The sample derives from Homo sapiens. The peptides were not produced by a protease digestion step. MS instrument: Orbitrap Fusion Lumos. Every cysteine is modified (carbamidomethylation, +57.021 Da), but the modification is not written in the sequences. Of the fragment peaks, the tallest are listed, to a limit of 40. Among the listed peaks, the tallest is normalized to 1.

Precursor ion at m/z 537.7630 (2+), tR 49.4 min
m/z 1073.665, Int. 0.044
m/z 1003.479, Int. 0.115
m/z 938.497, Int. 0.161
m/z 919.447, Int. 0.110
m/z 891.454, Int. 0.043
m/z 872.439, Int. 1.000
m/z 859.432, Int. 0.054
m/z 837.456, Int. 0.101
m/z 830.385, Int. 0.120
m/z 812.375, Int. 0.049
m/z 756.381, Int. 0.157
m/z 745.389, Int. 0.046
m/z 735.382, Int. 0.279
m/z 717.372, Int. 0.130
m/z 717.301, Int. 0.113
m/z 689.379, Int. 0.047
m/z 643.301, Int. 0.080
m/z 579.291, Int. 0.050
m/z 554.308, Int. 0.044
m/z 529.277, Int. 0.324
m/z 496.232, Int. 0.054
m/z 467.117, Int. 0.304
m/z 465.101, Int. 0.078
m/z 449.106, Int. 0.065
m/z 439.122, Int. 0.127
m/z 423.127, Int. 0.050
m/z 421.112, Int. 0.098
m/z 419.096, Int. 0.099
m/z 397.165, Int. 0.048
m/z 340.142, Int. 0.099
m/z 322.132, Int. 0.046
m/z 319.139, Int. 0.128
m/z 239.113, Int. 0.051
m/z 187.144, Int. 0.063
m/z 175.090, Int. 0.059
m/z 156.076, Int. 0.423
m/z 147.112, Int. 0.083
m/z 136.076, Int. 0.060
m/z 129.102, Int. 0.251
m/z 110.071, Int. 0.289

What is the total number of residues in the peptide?
It contains 9 residues.

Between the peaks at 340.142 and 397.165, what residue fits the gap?
Gap 57.023: glycine (G), residue mass 57.021.

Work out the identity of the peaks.
y1 156.076, y2 319.139, y4 579.291, y6 735.382, y7 872.439, y8 1003.479, b3 340.142, b4 397.165, b5 496.232, b6 643.301, b7 756.381, b8 919.447, b3-H2O 322.132, a2 175.090, a8 891.454, immonium H 110.071, immonium Y 136.076

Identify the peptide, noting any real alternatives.
  AMHGVFLYH (almost certain)
Apparently also in the isolation window: HTMEFALVK [z=2] - y1 147.112, b2 239.113, b6 717.301, b7 830.385, y7 837.456, y8 938.497